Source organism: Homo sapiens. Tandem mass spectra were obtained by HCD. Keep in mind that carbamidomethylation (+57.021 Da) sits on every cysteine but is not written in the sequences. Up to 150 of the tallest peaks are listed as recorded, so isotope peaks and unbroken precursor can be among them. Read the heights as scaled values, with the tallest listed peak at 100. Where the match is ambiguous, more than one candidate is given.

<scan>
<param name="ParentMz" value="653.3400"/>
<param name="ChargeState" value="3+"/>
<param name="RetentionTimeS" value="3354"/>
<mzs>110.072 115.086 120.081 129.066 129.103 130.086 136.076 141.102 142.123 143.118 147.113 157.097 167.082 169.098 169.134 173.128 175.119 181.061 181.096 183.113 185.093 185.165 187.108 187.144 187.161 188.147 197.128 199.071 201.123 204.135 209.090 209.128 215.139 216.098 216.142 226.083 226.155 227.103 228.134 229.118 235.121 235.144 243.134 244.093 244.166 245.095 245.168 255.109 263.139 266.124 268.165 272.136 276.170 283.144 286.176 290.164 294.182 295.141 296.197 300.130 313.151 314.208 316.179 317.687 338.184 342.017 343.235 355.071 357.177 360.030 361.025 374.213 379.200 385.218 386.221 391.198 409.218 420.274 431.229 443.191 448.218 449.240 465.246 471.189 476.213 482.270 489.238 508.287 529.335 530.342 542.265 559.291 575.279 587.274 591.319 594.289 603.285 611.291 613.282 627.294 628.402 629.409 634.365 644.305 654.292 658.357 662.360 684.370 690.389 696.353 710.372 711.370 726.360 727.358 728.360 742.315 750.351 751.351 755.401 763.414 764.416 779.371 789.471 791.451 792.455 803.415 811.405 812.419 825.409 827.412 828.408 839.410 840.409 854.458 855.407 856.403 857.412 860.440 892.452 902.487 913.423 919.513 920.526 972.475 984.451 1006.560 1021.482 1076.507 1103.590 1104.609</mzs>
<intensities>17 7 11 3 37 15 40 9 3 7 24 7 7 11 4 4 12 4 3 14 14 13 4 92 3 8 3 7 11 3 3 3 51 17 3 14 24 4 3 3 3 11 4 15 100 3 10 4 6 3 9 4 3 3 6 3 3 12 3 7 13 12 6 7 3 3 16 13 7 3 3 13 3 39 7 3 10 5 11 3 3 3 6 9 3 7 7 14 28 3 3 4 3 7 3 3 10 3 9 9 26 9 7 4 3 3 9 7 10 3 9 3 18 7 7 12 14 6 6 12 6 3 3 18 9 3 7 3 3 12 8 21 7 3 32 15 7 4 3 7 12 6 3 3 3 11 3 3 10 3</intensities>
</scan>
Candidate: IDRPPM[Oxidation]EPSQYVSVVPK
Estimated confidence: very high, 99%
Modifications: oxidation on M6
Chemical formula: C87H140N22O27S
Cleavages seen: 14 of 16
Protein: Procollagen galactosyltransferase 2 (COLGALT2, Q8IYK4)
Position in protein: 318-334
Residues whose order the peaks leave open: I1-D2, S13-V14
Marked peaks: 129.103 (y1-H2O); 130.086 (y1-NH3); 136.076 (imm(Y)); 147.113 (y1); 201.123 (a2); 226.155 (y2-H2O); 229.118 (b2); 244.166 (y2); 245.168 (y2 13C); 268.165 (int VSV-H2O); 286.176 (int VSV); 290.164 (b5++); 295.141 (int PSQ-H2O); 296.197 (int VVP); 313.151 (int PSQ); 343.235 (y3); 385.218 (b3); 386.221 (b3 13C); 391.198 (int QYV); 449.240 (int YVSV); 465.246 (b4-NH3); 471.189 (int PPM[Oxidation]E); 476.213 (int PSQY); 482.270 (b4); 529.335 (y5); 530.342 (y5 13C); 575.279 (b10-H2O++); 628.402 (y6); 629.409 (y6 13C); 662.360 (b6-CH4SO); 726.360 (b6); 727.358 (b6 13C); 750.351 (b13-NH3++); 791.451 (y7); 792.455 (y7 13C); 827.412 (a7); 828.408 (a7 13C); 855.407 (b7); 856.403 (b7 13C); 857.412 (b7 13C2); 902.487 (y8-NH3); 919.513 (y8); 1006.560 (y9); 1021.482 (b9-H2O); 1103.590 (y10)